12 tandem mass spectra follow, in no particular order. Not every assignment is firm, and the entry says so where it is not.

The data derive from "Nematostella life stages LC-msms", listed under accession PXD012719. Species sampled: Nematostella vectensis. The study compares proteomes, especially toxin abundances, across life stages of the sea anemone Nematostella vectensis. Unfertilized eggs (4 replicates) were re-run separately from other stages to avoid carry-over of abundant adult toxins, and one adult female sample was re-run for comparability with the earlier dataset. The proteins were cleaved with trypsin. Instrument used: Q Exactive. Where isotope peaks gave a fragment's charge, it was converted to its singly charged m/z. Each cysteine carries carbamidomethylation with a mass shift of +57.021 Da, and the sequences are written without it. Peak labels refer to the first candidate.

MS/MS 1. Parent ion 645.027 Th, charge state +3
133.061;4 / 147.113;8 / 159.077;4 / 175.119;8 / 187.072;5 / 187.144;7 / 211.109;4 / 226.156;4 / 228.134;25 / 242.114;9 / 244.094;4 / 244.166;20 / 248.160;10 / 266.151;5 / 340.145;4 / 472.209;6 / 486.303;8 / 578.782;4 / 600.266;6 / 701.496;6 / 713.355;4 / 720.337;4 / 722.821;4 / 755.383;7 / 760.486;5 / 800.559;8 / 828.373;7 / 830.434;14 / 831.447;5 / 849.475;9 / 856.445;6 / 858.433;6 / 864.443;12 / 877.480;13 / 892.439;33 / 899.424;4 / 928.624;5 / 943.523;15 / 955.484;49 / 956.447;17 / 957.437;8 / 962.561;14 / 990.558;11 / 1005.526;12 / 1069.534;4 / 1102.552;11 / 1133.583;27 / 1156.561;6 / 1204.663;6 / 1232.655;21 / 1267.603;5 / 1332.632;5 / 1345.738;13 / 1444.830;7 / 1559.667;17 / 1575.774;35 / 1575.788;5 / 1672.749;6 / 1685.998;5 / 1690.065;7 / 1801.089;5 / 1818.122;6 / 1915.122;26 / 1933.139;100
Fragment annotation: none made
Candidate sequences: no peptide assigned

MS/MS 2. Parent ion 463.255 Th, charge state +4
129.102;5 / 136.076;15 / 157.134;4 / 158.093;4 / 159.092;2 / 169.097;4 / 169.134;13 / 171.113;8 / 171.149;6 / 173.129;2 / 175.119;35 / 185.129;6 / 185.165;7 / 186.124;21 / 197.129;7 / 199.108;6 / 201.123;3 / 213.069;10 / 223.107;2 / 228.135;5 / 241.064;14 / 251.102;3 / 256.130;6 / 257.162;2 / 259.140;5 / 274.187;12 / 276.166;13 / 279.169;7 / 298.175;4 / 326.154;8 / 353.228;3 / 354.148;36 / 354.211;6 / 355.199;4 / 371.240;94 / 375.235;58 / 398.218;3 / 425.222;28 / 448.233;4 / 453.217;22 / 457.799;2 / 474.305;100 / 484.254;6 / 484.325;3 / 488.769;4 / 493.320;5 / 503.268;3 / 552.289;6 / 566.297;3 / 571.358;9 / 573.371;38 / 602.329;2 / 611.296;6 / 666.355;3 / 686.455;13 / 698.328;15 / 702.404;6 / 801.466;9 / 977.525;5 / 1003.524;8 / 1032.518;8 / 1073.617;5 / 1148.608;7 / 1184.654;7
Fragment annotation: none made
Candidate sequences: no peptide assigned

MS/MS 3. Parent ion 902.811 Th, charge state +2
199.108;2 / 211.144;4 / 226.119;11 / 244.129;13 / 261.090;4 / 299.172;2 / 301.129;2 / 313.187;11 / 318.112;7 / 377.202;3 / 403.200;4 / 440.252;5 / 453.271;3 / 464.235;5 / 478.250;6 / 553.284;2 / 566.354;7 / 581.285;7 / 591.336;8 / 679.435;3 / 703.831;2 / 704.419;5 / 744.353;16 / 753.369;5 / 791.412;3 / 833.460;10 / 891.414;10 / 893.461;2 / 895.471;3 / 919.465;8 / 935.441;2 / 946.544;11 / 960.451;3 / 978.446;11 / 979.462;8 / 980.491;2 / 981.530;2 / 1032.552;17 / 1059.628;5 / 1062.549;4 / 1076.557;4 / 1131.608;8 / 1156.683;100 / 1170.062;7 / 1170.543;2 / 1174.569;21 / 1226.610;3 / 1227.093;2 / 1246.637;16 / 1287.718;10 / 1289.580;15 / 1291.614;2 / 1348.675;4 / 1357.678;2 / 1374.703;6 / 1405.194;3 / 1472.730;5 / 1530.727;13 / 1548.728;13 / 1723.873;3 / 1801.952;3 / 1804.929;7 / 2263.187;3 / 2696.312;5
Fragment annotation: none made
Candidate sequences: unassigned

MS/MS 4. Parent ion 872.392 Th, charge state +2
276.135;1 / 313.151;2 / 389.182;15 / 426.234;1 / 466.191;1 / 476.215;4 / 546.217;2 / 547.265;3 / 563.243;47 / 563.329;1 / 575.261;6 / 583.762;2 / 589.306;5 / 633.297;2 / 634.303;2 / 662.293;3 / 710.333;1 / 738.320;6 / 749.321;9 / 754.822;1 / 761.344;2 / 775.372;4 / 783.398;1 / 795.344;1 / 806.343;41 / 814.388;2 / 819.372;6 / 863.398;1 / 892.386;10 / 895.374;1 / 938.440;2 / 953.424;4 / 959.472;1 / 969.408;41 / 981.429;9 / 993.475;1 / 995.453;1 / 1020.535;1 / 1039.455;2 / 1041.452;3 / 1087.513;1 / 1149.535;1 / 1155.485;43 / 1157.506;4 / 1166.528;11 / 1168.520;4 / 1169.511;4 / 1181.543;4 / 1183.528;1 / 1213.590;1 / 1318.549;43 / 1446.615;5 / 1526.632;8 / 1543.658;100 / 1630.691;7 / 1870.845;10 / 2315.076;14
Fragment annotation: none made
Candidate sequences: unassigned

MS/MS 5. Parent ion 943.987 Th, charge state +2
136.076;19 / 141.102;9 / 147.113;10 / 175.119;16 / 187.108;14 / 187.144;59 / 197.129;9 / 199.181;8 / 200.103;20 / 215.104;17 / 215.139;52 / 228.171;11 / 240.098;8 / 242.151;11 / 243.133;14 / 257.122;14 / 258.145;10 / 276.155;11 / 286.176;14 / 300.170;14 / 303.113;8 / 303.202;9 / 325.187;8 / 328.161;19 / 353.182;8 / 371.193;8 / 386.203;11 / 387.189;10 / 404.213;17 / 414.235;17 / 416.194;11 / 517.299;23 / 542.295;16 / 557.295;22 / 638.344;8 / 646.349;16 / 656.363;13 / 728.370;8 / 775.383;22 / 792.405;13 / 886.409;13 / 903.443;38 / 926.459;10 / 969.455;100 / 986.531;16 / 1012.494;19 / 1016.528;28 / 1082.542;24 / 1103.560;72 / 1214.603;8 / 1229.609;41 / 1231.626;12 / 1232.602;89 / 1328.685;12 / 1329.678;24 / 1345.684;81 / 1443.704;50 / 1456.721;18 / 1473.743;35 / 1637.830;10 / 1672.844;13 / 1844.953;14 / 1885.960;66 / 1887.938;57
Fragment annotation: none made
Candidate sequences: unknown

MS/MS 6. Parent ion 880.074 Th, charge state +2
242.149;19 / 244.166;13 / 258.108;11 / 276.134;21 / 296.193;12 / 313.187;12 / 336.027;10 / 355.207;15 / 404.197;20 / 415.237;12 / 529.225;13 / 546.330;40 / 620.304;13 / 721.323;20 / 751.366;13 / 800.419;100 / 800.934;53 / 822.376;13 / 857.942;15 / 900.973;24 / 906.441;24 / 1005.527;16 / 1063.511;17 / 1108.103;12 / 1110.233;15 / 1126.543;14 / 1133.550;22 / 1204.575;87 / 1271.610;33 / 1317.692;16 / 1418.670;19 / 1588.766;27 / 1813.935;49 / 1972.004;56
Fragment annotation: none made
Candidate sequences: no reliable match

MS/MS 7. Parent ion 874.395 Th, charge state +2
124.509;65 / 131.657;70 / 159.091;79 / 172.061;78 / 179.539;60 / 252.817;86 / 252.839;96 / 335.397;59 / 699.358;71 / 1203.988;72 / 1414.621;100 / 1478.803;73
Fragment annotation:
1414.621	y(12)
Candidate sequences:
1) HPVHM(ox)DTSYYSAPAR, probability 35%

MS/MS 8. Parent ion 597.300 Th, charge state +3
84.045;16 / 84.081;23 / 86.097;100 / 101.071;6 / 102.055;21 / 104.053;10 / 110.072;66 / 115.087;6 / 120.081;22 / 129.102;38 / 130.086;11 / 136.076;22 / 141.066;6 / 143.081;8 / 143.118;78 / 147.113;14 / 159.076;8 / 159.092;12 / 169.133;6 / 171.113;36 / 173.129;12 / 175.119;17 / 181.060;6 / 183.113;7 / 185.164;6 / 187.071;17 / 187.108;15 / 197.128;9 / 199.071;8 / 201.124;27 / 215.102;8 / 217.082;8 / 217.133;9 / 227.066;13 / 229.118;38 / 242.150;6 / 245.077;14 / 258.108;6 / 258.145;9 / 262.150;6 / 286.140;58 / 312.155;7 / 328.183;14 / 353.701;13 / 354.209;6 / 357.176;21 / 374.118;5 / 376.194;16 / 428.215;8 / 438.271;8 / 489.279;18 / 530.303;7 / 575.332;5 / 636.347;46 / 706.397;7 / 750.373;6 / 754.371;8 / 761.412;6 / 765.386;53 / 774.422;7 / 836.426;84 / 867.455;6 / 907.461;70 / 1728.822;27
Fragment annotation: none made
Candidate sequences: no confident match

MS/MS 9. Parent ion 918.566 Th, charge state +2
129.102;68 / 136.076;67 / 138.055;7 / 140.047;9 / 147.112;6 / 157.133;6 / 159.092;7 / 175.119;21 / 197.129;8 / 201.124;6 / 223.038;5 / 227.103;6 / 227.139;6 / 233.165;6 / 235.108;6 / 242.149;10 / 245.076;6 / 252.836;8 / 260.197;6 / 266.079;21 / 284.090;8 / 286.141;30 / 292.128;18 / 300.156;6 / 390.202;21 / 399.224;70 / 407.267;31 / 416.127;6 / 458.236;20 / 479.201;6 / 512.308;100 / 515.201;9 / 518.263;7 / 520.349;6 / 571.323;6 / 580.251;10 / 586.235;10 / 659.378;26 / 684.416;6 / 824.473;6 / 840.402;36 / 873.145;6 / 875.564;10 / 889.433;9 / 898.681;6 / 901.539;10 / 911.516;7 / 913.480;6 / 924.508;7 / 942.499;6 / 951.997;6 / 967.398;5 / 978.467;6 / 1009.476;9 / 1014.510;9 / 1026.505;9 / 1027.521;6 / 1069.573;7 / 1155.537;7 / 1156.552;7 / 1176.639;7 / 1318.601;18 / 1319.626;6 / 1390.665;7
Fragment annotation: none made
Candidate sequences: not identified

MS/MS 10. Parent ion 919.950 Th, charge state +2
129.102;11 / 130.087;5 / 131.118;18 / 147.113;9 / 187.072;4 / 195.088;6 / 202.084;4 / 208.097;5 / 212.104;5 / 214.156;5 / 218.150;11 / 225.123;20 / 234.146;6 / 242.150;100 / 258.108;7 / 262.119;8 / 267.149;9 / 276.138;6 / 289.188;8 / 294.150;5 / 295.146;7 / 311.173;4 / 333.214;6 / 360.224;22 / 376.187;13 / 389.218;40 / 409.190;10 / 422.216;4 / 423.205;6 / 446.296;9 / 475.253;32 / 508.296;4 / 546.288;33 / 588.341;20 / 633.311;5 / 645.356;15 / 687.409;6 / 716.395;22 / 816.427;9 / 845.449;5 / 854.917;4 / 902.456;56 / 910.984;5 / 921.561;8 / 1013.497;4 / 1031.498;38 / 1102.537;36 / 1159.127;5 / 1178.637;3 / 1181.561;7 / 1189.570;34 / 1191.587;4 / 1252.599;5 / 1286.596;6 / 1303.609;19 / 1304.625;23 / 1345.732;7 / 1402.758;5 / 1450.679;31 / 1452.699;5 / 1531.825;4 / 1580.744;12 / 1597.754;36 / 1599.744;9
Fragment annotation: none made
Candidate sequences: no reliable match

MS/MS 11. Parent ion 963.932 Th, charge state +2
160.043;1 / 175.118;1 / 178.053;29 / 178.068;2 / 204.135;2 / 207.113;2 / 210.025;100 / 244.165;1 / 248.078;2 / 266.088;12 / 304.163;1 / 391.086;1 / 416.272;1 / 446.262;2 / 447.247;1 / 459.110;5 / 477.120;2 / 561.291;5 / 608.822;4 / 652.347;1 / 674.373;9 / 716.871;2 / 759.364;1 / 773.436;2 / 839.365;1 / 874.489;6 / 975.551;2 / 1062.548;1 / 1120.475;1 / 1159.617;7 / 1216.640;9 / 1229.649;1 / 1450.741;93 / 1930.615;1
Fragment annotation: none made
Candidate sequences: no reliable match

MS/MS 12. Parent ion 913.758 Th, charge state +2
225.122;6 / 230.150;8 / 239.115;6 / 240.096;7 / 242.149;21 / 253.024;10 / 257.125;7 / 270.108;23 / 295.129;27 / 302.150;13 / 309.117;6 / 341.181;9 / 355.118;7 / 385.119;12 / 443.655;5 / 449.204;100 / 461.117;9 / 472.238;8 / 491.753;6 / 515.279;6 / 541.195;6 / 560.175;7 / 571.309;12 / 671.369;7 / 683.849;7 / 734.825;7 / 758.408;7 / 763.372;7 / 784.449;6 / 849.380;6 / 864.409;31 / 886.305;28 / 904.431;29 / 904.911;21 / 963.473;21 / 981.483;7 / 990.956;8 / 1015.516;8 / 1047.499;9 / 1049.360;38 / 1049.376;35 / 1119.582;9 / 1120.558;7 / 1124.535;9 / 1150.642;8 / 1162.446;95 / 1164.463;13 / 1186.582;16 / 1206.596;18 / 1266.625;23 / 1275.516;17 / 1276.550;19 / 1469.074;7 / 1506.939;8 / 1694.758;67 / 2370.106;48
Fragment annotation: none made
Candidate sequences: unknown